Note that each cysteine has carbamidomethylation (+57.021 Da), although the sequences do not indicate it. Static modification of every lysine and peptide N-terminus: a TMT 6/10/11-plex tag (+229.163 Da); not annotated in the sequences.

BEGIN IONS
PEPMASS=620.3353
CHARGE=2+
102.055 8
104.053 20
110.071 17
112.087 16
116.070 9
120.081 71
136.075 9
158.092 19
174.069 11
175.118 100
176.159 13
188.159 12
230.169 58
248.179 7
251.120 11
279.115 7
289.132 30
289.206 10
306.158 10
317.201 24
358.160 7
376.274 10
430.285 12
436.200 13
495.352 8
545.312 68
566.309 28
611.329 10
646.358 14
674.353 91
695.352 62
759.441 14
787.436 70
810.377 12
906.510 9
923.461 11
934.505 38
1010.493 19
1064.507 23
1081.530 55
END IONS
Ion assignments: 175.12 is y1, 306.16 is y2, 566.31 is y4, 695.35 is y5, 810.38 is y6, 923.46 is y7, 317.20 is b1, 430.29 is b2, 545.31 is b3, 674.35 is b4, 787.44 is b5, 934.51 is b6, 158.09 is y1-17, 289.13 is y2-17, 436.20 is y3-17, 289.21 is a1, 646.36 is a4, 759.44 is a5, 906.51 is a6, 611.33 is prec-18^2+, 251.12 is internal-FM-28, 279.12 is internal-FM, 358.16 is internal-IDE, 102.06 is imm E, 104.05 is imm M, 112.09 is imm R-17, 120.08 is imm F, 230.17 is cleaved tag
Rank 1: SIDEIFMR, confident
Precursor mass error: +2.3 ppm; Matched intensity: 81%; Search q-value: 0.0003; From protein: Intraflagellar transport protein 74 homolog (NEMVEDRAFT_v1g235861, A7SRQ9); Location: 163-170; Measured neutral mass: 1238.656 Da; Residues whose order the peaks leave open: none

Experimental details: Source species: Nematostella vectensis. Experimental condition: material: decellularized mesoglea (extracellular matrix). The digestion used trypsin. Measured on Q Exactive.